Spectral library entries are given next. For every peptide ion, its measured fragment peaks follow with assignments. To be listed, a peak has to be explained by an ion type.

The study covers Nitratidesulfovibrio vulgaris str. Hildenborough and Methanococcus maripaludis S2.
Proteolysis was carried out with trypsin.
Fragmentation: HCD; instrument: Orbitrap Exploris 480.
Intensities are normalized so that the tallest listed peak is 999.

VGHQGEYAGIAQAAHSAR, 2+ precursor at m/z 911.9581
110.071	355	imm(H)
175.119	119	y1
195.088	65	internal-GH
246.157	85	y2
266.125	203	internal-HQ
266.161	56	a3
276.144	107	b3-H2O
294.157	778	b3
323.147	94	internal-GHQ
333.189	222	y3
394.220	83	a4
422.216	564	b4
452.192	57	internal-HQGE
470.246	239	y4
479.238	199	b5
541.286	182	y5
580.285	80	a6
590.272	76	b6-H2O
591.258	63	b6-NH3
608.278	461	b6
612.321	217	y6
740.380	220	y7
743.346	112	a7
756.869	142	y15-NH3^2+
765.382	169	y15^2+
771.341	333	b7
811.417	591	y8
814.387	73	a8
816.379	96	b17-NH3^2+
825.392	150	y16-NH3^2+
833.907	999	y16^2+
842.380	367	b8
853.909	77	y17-NH3^2+
862.419	237	y17^2+
899.400	149	b9
902.950	378	p-H2O^2+
903.445	826	p-NH3^2+
924.505	144	y9
981.524	860	y10
984.489	71	a10
1012.486	252	b10
1052.560	610	y11
1083.528	128	b11
1211.593	74	b12
1215.624	650	y12
1282.608	81	b13
1344.662	183	y13
1353.664	74	b14
1401.690	948	y14
1512.719	109	y15-NH3
1529.749	443	y15
Reliability: 0.99

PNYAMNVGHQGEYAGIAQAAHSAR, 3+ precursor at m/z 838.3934
110.071	138	imm(H)
136.076	195	imm(Y)
175.119	109	y1
184.108	187	a2
212.103	999	b2
333.189	196	y3
375.167	483	b3
406.213	175	y8^2+
429.177	88	b4-NH3
446.205	317	b4
470.249	270	y4
491.267	96	y10^2+
541.286	350	y5
577.245	112	b5
612.323	485	y6
649.784	236	b12^2+
650.285	243	b12^2+ M+1
691.286	93	b6
731.314	121	b13^2+
731.817	182	b13^2+ M+1
740.381	559	y7
766.835	90	b14^2+
767.334	131	b14^2+ M+1
773.334	118	b7-NH3
786.839	96	b15-NH3^2+
787.334	136	b15-NH3^2+ M+1
790.356	149	b7
795.348	261	b15^2+
795.847	363	b15^2+ M+1
811.418	990	y8
833.909	112	y16^2+
834.408	187	y16^2+ M+1
862.421	287	y17^2+
862.919	520	y17^2+ M+1
911.959	101	y18^2+
968.975	192	y19^2+
969.476	431	y19^2+ M+1
981.524	636	y10
984.440	105	b9
1052.562	323	y11
1208.569	93	y23^2+
1215.618	189	y12
1401.693	190	y14
Reliability: 0.90

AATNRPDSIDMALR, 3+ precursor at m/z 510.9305
104.053	30	imm(M)
115.087	298	a2
143.082	188	b2
175.119	94	y1
226.120	31	b3-H2O
288.204	33	y2
359.241	116	y3
372.197	41	internal-TNR
398.192	30	b8-H2O^2+
490.282	284	y4
587.309	61	y10^2+
605.309	456	y5
644.328	211	y11^2+
685.847	58	y12-H2O^2+
694.853	999	y12^2+
718.392	35	y6
721.365	113	y13-H2O^2+
726.351	50	b7
730.369	285	y13^2+
795.376	85	b8-H2O
805.422	80	y7
813.383	110	b8
1017.511	89	y9
Reliability: 0.99

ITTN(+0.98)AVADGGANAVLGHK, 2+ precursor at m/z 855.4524
110.070	58	imm(H)
129.103	103	y1-H2O
187.144	76	a2
197.129	77	b2-H2O
215.140	120	b2
242.151	103	internal-AVA
288.119	81	internal-TN(+0.98)A
298.176	62	b3-H2O
341.193	154	y3
387.190	58	internal-TN(+0.98)AV
389.168	147	internal-TTN(+0.98)A
431.215	59	b4
454.278	181	y4
474.256	61	a5
484.243	94	b5-H2O
502.252	162	b5
553.345	96	y5
601.325	70	b6
738.427	63	y7
748.382	83	y16^2+
846.434	62	p-H2O^2+
866.480	84	y9
923.506	375	y10
1038.535	418	y11
1109.574	999	y12
1208.641	315	y13
1279.679	101	y14
1394.699	83	y15
Reliability: 0.99